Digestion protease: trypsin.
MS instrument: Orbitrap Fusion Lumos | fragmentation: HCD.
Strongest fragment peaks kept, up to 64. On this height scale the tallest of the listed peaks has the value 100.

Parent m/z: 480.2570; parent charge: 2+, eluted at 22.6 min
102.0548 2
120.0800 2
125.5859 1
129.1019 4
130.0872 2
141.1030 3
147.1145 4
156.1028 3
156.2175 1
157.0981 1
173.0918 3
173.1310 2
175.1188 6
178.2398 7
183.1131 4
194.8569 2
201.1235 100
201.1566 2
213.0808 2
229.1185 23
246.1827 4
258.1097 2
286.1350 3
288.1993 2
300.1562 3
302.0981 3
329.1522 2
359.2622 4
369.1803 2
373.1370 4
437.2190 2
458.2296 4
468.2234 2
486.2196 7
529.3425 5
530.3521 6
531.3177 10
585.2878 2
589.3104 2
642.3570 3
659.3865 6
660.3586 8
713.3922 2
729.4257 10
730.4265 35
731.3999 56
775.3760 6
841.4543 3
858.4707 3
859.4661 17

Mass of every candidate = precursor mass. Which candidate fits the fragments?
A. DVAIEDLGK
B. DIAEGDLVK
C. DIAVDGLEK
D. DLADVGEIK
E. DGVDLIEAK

B.

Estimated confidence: 0.99
Explained peaks:
* 102.05 = imm. E
* 129.10 = y1-H2O
* 130.09 = y1-NH3
* 147.11 = y1
* 201.12 = a2
* 229.12 = b2
* 246.18 = y2
* 258.11 = internal AEG
* 300.16 = b3
* 302.10 = internal EGD
* 359.26 = y3
* 373.14 = internal AEGD
* 458.23 = a5
* 486.22 = b5
* 531.32 = y5
* 642.36 = y6-H2O
* 660.36 = y6
* 713.39 = y7-H2O
* 731.40 = y7